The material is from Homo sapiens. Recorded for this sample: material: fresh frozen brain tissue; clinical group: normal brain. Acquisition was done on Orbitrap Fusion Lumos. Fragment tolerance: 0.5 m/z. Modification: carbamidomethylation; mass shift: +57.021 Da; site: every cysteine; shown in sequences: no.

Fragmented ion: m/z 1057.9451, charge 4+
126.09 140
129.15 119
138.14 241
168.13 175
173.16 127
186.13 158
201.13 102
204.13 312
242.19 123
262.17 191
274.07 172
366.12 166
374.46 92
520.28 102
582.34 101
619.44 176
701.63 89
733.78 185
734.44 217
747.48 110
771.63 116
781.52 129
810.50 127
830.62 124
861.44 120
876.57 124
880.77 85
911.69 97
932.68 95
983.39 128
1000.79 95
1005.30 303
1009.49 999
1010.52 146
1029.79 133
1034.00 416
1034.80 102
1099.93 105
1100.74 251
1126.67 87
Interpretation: not identified